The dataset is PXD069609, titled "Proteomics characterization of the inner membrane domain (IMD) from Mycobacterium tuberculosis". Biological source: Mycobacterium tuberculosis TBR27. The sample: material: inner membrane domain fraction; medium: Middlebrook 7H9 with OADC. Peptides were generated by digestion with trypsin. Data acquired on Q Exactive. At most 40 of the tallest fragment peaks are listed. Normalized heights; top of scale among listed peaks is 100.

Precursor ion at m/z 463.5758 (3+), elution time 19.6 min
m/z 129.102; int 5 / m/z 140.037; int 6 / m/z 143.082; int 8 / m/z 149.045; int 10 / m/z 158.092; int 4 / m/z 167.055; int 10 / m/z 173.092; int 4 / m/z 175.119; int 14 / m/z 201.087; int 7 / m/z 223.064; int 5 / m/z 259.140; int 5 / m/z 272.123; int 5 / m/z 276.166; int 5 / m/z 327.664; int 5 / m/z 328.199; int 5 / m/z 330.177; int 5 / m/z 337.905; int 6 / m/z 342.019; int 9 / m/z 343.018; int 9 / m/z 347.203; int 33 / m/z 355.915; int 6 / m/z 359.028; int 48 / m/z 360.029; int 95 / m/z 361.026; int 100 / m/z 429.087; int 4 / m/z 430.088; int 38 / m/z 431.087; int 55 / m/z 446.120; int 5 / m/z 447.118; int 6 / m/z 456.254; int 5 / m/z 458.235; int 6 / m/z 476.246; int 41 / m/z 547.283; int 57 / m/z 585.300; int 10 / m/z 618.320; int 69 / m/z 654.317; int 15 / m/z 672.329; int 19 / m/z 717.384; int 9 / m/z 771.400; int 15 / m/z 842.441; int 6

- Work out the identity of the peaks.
  618.320	y6
547.283	y5
476.246	y4
347.203	y3
672.329	b6
654.317	b6-H2O
771.400	b7
175.119	y1
585.300	b5
717.384	y7
143.082	int(AA)
201.087	int(AE)
842.441	b8
458.235	y4-H2O
276.166	y2
259.140	y2-NH3
327.664	b6-H2O²⁺
330.177	y3-NH3
456.254	b4
328.199	b3
272.123	int(AAE)
173.092	int(AT)
158.092	y1-NH3

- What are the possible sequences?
  KQAQESVAAEATR [very strong]

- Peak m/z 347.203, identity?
  mz=347.203; ion=y3; description=the last 3 residues (ATR), charge 1+

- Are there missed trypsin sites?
  missed=1; after K1.

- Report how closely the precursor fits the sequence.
  Calc. m/z 463.5758, error 0.0 ppm.